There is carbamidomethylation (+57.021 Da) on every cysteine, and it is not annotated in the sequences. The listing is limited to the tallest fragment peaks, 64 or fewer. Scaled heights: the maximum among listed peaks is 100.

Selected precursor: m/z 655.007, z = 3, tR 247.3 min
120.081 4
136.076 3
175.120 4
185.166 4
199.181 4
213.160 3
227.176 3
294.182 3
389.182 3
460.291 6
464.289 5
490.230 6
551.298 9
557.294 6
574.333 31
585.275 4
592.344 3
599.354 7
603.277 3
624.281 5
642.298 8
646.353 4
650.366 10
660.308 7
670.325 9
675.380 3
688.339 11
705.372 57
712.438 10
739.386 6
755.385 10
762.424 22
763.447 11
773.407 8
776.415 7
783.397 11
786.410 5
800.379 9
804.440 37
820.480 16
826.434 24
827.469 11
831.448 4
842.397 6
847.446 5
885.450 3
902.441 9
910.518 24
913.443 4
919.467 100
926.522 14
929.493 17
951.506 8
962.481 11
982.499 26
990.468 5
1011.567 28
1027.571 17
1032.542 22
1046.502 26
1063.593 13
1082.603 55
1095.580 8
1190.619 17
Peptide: EMIQTGISAIDVMNSVVR, probability 99%
Modifications: none | Source protein: Vacuolar proton pump subunit B (BN1205_070070, B9PQR4) | Organism: Toxoplasma gondii | Neutral mass: 1961.999 Da
Fragment annotation: 175.120 y1, 460.291 y4, 574.333 y5, 705.372 y6, 804.440 y7, 919.467 y8, 1032.542 y9, 1190.619 y11, 603.277 b5, 660.308 b6, 688.339 y6-NH3, 902.441 y8-NH3, 786.410 y15-H2O^2+, 585.275 b5-H2O, 642.298 b6-H2O, 755.385 b7-H2O, 842.397 b8-H2O, 913.443 b9-H2O

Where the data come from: Species listed for the study: Homo sapiens and Toxoplasma gondii RH. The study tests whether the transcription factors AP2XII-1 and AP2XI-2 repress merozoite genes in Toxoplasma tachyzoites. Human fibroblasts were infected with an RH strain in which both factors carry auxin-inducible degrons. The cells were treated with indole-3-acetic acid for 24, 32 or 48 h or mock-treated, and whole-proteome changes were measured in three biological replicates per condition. The digest was prepared with trypsin. The instrument used was Q Exactive HF.